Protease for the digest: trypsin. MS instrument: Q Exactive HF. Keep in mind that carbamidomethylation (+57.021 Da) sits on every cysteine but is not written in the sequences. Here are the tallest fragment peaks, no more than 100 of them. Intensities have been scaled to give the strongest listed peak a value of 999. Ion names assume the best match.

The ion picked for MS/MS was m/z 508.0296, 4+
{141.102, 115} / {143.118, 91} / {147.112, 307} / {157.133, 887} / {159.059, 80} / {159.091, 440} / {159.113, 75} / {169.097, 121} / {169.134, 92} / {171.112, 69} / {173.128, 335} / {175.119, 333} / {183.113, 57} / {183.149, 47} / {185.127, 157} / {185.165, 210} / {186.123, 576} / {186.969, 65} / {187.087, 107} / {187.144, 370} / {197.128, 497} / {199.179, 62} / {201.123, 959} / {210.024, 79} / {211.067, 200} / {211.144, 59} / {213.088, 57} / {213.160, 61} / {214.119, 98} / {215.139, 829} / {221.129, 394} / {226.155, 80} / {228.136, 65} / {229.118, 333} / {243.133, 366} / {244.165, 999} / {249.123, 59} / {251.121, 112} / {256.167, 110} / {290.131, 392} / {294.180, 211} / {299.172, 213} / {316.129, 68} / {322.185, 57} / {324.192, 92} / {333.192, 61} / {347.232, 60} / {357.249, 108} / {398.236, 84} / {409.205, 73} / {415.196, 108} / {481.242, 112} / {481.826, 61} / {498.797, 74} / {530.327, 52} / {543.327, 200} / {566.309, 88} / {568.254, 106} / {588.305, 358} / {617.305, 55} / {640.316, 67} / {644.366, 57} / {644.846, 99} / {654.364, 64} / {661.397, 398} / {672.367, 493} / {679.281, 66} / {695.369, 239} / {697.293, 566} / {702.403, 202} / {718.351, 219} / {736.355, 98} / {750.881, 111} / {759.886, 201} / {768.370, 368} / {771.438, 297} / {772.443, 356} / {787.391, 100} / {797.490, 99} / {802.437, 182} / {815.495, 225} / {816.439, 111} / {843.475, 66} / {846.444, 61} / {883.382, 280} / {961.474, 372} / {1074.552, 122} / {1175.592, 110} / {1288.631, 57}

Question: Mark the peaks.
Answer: 147.112 -> y(1) +K, 294.180 -> y(2) +F, 718.351 -> y(6), 846.444 -> y(7) +K, 961.474 -> y(8) +D, 481.242 -> y(8)^2, 1074.552 -> y(9) +L, 1175.592 -> y(10) +T, 588.305 -> y(10)^2, 644.846 -> y(11)^2 +I, 695.369 -> y(12)^2 +T, 759.886 -> y(13)^2 +E, 816.439 -> y(14)^2 +L, 185.127 -> b(2) +AI, 299.172 -> b(3) +N, 398.236 -> b(4) +V, 243.133 -> y(4)-NH3^2, 750.881 -> y(13)-H2O^2, 157.133 -> a(2)

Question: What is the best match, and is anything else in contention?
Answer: AINVLETITLDKESAHFK (0.99)

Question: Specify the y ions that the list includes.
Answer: y1, y2, y6, y7, y8, y9, y10, y11, y12, y13 and y14.

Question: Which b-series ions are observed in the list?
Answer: b2, b3 and b4.

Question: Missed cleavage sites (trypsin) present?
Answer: Yes: after K12 (1 in all).

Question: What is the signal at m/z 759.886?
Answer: The peak at m/z 759.886 comes from y(13)^2, that is, the last 13 residues (ETITLDKESAHFK), charge 2+.